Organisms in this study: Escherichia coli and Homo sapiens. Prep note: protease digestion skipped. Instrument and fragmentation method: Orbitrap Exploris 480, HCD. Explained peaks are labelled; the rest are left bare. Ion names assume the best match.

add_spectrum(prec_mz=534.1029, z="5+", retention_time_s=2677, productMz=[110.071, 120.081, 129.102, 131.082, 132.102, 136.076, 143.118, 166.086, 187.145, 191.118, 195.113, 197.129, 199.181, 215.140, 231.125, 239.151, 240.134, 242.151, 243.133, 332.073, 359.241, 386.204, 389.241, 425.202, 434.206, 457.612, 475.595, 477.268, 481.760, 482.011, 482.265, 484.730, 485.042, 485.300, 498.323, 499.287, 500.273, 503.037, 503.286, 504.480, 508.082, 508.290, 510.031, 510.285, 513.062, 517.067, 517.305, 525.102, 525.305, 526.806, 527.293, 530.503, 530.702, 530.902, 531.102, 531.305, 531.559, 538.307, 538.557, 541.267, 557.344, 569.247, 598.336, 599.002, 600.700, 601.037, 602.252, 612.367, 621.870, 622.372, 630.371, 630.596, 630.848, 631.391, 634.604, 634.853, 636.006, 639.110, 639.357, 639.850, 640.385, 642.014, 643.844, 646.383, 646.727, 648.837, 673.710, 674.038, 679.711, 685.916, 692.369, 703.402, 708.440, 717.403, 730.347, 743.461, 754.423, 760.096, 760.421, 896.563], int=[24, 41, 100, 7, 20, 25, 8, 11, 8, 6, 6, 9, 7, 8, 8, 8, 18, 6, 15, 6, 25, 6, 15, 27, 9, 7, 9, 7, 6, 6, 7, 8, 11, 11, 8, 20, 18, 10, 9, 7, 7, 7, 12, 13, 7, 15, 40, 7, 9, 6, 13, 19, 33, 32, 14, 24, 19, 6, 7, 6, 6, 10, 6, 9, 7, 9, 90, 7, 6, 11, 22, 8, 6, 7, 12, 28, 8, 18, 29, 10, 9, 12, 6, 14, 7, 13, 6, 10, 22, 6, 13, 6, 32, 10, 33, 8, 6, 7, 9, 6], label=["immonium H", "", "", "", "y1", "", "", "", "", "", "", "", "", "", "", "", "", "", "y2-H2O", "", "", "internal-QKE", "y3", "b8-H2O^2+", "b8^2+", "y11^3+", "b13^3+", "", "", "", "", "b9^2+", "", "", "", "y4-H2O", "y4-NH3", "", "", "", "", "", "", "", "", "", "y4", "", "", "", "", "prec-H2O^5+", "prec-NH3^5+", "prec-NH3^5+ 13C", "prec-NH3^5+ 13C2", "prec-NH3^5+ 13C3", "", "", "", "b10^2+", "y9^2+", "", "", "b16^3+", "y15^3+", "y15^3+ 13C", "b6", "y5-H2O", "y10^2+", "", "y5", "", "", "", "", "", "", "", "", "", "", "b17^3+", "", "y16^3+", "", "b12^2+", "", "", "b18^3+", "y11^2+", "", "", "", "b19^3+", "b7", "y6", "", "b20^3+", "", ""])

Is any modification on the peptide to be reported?
No reportable modification.

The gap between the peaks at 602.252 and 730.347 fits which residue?
For a gap of 128.095, the match is lysine (K), with residue mass 128.095.

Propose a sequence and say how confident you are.
1. SGREGDKHTLSKKELKELIQKEL, 99%

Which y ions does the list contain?
y1, y3, y4, y5, y6, y9, y10, y11, y15 and y16.